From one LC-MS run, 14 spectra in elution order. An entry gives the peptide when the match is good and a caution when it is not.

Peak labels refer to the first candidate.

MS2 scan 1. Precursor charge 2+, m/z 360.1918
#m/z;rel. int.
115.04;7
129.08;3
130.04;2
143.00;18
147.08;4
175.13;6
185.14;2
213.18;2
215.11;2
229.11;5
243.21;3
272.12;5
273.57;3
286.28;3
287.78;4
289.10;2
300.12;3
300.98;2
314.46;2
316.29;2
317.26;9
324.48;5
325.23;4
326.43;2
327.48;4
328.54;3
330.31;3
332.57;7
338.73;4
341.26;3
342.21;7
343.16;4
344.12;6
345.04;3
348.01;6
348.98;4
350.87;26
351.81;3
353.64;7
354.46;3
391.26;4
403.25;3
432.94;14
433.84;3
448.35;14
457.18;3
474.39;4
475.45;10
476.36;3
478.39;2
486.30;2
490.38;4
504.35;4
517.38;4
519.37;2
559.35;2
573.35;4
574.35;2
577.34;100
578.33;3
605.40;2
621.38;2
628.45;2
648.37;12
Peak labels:
115.04 → a2+
143.00 → b2+
147.08 → y1+
243.21 → y2-NH3+
272.12 → b3+
317.26 → y3+
403.25 → b4+
448.35 → y4+
559.35 → y5-H2O+
573.35 → b6+
574.35 → b6+ isotope
577.34 → y5+
578.33 → y5+ isotope
648.37 → y6+
Sequence: AAEMGLK
Confidence in the match: 0.85
Other contenders: none
Cleavages seen: 5 of 6

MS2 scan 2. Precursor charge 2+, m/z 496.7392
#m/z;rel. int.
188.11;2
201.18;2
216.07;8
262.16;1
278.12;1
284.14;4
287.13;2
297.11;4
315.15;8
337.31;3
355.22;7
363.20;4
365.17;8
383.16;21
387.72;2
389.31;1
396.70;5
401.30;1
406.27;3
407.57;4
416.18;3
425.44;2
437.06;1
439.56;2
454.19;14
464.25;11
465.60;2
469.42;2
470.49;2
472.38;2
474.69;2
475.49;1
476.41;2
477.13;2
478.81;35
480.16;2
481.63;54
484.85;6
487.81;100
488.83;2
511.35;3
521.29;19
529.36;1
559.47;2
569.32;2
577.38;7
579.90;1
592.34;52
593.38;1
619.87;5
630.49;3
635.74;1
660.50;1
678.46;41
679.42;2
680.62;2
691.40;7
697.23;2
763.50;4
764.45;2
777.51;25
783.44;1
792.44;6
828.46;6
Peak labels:
284.14 → b3-H2O+
383.16 → b4-H2O+
396.70 → y7++
406.27 → y3+
454.19 → b5-H2O+
487.81 → prec-H2O++
521.29 → y4+
569.32 → b6-H2O+
592.34 → y5+
593.38 → y5+ isotope
691.40 → y6+
792.44 → y7+
828.46 → b8-H2O+
Sequence: EATVADQMK
Confidence in the match: 0.95
Other contenders: none
Cleavages seen: 5 of 8

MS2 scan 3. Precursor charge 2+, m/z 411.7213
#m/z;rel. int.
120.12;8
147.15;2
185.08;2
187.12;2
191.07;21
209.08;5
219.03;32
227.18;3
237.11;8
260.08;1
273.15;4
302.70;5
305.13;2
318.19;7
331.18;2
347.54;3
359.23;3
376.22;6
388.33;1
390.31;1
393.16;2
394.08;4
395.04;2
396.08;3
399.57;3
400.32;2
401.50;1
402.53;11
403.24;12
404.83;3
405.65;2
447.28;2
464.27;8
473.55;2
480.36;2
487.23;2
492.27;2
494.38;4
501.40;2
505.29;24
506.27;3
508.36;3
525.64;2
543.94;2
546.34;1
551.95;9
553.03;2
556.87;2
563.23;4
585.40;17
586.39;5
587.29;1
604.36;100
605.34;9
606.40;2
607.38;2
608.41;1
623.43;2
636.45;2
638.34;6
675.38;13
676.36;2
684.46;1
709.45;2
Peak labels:
191.07 → a2+
219.03 → b2+
302.70 → y6++
318.19 → b3+
359.23 → y4-NH3+
376.22 → y4+
402.53 → prec-H2O++
505.29 → y5+
506.27 → y5+ isotope
604.36 → y6+
605.34 → b6+
606.40 → b6+ isotope
675.38 → y7+
676.36 → b7+
Sequence: FAVEASAK
Confidence in the match: 0.99
Other contenders: none
Cleavages seen: 6 of 7

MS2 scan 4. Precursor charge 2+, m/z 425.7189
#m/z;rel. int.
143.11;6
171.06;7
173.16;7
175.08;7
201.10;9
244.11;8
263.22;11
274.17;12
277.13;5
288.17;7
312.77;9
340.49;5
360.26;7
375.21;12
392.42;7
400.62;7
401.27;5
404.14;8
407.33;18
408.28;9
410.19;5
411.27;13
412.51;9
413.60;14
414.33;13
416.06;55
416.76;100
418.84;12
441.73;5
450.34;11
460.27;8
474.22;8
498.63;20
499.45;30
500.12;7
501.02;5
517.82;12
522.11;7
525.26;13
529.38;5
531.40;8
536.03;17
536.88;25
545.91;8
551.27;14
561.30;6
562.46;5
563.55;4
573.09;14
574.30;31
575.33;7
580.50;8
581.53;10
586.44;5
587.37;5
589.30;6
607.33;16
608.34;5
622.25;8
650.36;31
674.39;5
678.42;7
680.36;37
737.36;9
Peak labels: none made
Sequence: unassigned

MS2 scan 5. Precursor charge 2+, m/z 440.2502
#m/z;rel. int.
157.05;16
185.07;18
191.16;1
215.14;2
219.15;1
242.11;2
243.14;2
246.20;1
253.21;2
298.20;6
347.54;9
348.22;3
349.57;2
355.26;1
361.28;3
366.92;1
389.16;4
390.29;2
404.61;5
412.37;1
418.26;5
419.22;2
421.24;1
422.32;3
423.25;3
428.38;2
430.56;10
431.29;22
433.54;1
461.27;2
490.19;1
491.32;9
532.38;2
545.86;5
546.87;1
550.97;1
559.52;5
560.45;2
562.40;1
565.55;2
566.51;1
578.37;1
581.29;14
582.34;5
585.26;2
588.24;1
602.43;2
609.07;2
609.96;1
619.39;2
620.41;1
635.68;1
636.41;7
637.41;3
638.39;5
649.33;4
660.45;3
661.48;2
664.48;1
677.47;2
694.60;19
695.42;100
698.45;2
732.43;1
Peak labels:
157.05 → a2+
185.07 → b2+
348.22 → b3+
431.29 → prec-H2O++
461.27 → b4+
695.42 → y6+
Sequence: AIYLNTGK
Confidence in the match: 0.40
Other contenders: none

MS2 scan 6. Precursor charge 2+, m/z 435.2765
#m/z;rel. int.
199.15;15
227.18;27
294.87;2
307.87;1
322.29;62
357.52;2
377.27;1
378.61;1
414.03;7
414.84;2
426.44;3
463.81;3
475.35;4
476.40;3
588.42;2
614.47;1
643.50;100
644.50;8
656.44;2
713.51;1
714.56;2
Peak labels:
199.15 → a2+
227.18 → b2+
322.29 → y6++
426.44 → prec-H2O++
643.50 → y6+
644.50 → y6+ isotope
Sequence: ILPTLGQK
Confidence in the match: 0.55
Other contenders: none

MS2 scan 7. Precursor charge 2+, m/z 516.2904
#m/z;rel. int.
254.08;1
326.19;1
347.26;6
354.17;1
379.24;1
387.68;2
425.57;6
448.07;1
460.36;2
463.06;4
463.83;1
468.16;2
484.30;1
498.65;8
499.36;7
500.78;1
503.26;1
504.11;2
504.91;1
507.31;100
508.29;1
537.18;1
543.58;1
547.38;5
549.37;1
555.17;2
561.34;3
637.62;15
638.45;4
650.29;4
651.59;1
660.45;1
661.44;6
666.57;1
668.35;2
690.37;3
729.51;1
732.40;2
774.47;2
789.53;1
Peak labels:
347.26 → y3+
387.68 → y7++
460.36 → y4+
507.31 → prec-H2O++
547.38 → y5+
661.44 → y6+
774.47 → y7+
Sequence: QELNSISLK
Confidence in the match: 0.90
Other contenders: none
Cleavages seen: 5 of 8

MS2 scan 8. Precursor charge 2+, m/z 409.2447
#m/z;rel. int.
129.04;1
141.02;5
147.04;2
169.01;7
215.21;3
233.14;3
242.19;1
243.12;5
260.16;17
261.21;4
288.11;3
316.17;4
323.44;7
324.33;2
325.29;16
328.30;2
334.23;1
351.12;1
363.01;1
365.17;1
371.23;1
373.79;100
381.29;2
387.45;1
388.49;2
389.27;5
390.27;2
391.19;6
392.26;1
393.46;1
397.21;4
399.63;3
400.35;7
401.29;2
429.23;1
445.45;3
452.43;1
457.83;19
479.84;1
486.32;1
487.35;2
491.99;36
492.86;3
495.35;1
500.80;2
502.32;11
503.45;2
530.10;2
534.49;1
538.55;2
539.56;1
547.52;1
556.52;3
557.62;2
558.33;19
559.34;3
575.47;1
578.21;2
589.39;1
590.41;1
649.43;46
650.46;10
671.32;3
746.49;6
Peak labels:
141.02 → a2+
147.04 → y1+
169.01 → b2+
260.16 → y2+
288.11 → a3+
316.17 → b3+
325.29 → y5++
373.79 → y6++
389.27 → y3+
400.35 → prec-H2O++
502.32 → y4+
503.45 → y4+ isotope
558.33 → b5+
559.34 → b5+ isotope
649.43 → y5+
650.46 → y5+ isotope
671.32 → b6+
746.49 → y6+
Sequence: APFIEIK
Confidence in the match: 0.95
Other contenders: none
Cleavages seen: 6 of 6

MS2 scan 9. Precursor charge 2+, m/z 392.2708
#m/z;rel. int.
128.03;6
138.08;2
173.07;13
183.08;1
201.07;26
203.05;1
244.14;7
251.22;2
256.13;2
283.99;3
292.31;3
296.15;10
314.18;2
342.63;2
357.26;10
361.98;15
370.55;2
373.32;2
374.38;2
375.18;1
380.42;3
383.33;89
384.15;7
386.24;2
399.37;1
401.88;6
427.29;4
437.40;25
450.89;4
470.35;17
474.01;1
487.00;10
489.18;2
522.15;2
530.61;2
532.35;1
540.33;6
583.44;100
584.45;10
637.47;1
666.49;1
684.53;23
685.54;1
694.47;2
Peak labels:
173.07 → a2+
201.07 → b2+
244.14 → y2+
292.31 → y5++
296.15 → b3-H2O+
357.26 → y3+
383.33 → prec-H2O++
427.29 → b4+
470.35 → y4+
540.33 → b5+
583.44 → y5+
584.45 → y5+ isotope
684.53 → y6+
685.54 → y6+ isotope
Sequence: VTLLLPK
Confidence in the match: 0.90
Other contenders: none
Cleavages seen: 5 of 6

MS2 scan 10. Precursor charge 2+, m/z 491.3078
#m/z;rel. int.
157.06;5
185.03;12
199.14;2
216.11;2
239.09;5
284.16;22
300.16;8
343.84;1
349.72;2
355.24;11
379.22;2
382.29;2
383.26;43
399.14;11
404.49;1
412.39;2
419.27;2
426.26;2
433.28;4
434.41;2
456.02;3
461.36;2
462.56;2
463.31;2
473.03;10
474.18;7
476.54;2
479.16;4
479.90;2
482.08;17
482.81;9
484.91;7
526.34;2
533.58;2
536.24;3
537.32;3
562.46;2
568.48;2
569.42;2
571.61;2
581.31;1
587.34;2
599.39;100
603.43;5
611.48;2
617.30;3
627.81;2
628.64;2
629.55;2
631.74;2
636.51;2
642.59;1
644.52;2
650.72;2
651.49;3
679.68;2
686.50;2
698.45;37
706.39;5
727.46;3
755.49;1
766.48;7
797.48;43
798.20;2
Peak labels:
185.03 → b2+
284.16 → b3+
300.16 → y5++
349.72 → y6++
355.24 → y3-H2O+ or a4+
383.26 → b4+
399.14 → y7++
482.08 → prec-H2O++
599.39 → y5+
698.45 → y6+
797.48 → y7+
Sequence: ALVVPEVVR
Confidence in the match: 0.90
Other contenders: none
Cleavages seen: 3 of 8

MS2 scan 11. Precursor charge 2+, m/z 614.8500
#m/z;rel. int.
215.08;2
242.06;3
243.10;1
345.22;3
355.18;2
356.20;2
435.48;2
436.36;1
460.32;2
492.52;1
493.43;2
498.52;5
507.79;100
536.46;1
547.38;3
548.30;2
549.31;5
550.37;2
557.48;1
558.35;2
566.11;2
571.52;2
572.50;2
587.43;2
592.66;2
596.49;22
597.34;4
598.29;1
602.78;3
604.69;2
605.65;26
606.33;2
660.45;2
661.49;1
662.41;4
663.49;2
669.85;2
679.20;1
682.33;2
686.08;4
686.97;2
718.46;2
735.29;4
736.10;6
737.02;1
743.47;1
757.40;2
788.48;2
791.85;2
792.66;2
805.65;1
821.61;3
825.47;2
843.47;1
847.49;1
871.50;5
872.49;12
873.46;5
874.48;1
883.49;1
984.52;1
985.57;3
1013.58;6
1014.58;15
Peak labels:
355.18 → y3-H2O+
507.79 → y9++
547.38 → y5+
558.35 → y10++
605.65 → prec-H2O++
660.45 → y6+
661.49 → y6+ isotope
788.48 → y7+
1014.58 → y9+
Sequence: LTPEQLSSVVR
Confidence in the match: 0.70
Other contenders: none

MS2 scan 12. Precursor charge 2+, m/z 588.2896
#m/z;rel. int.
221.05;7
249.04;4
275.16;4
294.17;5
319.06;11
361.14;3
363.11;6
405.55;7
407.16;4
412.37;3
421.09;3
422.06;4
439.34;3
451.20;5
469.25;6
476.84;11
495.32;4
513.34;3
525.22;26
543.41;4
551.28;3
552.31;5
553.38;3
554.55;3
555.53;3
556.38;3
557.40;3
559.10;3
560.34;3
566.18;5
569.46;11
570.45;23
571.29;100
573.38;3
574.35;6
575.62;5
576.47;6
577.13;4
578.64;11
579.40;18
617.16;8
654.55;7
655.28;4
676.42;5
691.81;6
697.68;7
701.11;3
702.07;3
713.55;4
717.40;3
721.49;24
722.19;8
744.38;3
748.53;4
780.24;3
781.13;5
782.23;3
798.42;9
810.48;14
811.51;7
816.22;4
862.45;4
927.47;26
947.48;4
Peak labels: none made
Sequence: no peptide assigned

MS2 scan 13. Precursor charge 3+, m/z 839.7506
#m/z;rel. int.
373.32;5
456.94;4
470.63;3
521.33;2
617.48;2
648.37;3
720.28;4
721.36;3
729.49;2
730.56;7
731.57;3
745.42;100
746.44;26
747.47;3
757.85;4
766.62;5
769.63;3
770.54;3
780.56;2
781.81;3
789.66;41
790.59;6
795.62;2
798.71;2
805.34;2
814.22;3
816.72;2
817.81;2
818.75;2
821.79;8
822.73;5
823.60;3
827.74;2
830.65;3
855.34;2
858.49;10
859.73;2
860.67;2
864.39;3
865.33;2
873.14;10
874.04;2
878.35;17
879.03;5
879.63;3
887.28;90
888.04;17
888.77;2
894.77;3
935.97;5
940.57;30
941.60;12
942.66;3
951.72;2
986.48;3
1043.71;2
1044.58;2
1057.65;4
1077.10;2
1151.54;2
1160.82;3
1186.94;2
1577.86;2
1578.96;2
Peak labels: none made
Sequence: no confident match

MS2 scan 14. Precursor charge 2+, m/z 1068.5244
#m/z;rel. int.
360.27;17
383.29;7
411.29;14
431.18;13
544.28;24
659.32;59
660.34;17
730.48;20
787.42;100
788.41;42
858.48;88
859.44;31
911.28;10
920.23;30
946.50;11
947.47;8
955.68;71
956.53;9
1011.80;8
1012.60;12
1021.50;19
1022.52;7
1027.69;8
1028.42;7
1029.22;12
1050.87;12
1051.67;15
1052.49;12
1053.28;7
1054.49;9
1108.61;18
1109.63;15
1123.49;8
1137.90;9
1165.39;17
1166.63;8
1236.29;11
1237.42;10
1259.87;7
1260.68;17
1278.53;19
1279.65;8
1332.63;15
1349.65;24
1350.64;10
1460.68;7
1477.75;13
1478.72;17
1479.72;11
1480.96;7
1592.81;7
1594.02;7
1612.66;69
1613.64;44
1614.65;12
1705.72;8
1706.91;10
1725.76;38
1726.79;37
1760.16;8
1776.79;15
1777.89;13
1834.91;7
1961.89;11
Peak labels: none made
Sequence: unassigned

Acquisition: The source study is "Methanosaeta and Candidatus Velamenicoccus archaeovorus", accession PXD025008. Sample details: run type: fraction series; organism: Methanosaeta and Candidatus Velamenicoccus archaeovorus (enrichment culture); material: cells; medium: methanogenic medium with limonene as carbon source; fraction: gel slice 10. The protease here was trypsin. Recorded with CID fragmentation (instrument: LTQ Orbitrap Velos). MS2 resolution: low (0.5 m/z tolerance).